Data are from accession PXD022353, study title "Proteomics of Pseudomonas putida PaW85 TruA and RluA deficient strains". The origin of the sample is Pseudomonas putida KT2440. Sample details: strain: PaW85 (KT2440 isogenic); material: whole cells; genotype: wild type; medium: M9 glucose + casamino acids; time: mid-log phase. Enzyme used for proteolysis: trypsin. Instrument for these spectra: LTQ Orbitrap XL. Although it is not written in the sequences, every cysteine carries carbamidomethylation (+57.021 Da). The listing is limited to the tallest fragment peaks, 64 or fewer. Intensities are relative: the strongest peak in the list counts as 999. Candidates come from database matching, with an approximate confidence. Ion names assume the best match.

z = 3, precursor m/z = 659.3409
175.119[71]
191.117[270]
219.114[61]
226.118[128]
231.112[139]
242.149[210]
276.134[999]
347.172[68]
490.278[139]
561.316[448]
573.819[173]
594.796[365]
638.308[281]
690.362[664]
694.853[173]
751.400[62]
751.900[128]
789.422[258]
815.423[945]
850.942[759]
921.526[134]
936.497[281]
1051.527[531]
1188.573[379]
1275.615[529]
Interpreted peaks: y1 +R = 175.119, y4 +ALM = 490.278, y5 +A = 561.316, y6 +E = 690.362, y7 +V = 789.422, y8 +F = 936.497, y9 +D = 1051.527, y10 +H = 1188.573, y10^2 = 594.796, y11 +S = 1275.615, y11^2 = 638.308, y12^2 +L = 694.853, y13^2 +I = 751.400, y15^2 +GA = 815.423, y16^2 +A = 850.942, b3 +GAF = 276.134, b4 +A = 347.172, int(AF-CO) = 191.117, int(AF) = 219.114, int(GAI) = 242.149
Plausible peptides:
#1 GAFAGAILSHDFVEAALMR | 99%
Precursor mass error: +1.2 ppm; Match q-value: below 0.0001; Protein match: Glucans biosynthesis glucosyltransferase H (opgH, Q88D04); Position in protein: 441-459